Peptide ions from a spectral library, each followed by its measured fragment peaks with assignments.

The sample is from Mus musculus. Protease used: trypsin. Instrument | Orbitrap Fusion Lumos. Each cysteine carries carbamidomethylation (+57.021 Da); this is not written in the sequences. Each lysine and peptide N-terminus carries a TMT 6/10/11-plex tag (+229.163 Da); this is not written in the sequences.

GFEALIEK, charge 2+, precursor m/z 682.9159
    120.0811 15 [immonium F]
    136.0761 14
    156.0772 9
    159.0921 7
    167.0933 3
    173.1501 5
    175.1194 6
    175.1567 3
    176.1601 5
    183.1133 3
    186.1534 5
    188.1602 10
    230.1708 100 [cleaved tag]
    248.1814 24
    259.1972 3 [a1]
    287.1924 12 [b1]
    335.1930 4
    345.1982 3
    349.2449 6
    359.2140 5
    376.2769 38 [y1]
    377.2399 12
    400.2766 3
    406.2663 7 [a2]
    434.2610 6 [b2]
    447.3138 4
    463.3091 4
    487.2731 9
    490.3221 10
    505.3199 13 [y2]
    535.3093 6 [a3]
    545.3151 5
    563.3041 19 [b3]
    574.3050 4
    586.3414 10
    602.8375 3
    606.3456 4 [a4]
    614.3730 3
    618.3742 3
    618.4042 7 [y3]
    619.3672 8
    634.3416 24 [b4]
    658.3994 6
    669.3784 3
    687.3893 6
    694.8818 4
    719.4318 7 [a5]
    729.4119 4 [b5-H2O]
    731.4887 5 [y4]
    746.4385 4
    747.4264 27 [b5]
    801.4328 20
    802.5250 5 [y5]
    805.4681 3
    817.3912 5
    860.5099 7 [b6]
    875.4818 5
    957.5193 3
    989.5539 5 [b7]
    1014.5433 5
    1136.6575 3
    1206.6869 5
    1207.6851 13
    1210.6971 11
Chance of being right: 0.99

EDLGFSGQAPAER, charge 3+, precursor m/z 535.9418
    120.0809 81 [immonium F]
    136.0759 61
    141.1024 9
    145.0612 8
    149.0450 20
    157.0608 9
    158.0926 15 [y1-NH3]
    159.0919 8
    167.0556 28
    169.0972 11
    171.0765 14
    175.1191 65 [y1]
    178.3017 10
    182.0816 13
    186.0875 9
    188.0706 9
    198.0875 8
    199.0719 8
    223.1080 11
    230.1703 34 [cleaved tag]
    236.6293 18 [y4++]
    239.0951 8
    240.0979 10
    241.6318 10
    246.1562 11
    250.0823 10
    251.1029 16
    268.0929 7
    269.1136 8
    274.1188 16
    281.0514 17
    299.0620 100
    309.1195 11
    320.1244 22
    337.1148 16
    344.9768 24
    345.1966 9
    355.1250 8
    359.0289 16
    359.2130 13 [b1]
    375.1989 11 [y3]
    376.2760 17
    408.1514 14
    415.0366 23
    427.2307 9
    455.2253 13 [y4-NH3]
    470.2722 12
    472.2516 52 [y4]
    474.2400 63 [b2]
    486.2662 14
    529.2882 40
    529.3165 7
    542.2569 26
    543.2894 26 [y5]
    559.3297 7 [a3]
    587.3238 21 [b3]
    644.3458 78 [b4]
    671.3497 7 [y6]
    728.3707 9 [y7]
    745.3934 11
    763.4189 15 [a5]
    791.4136 18 [b5]
    815.4008 14 [y8]
    816.4295 9
Chance of being right: 0.99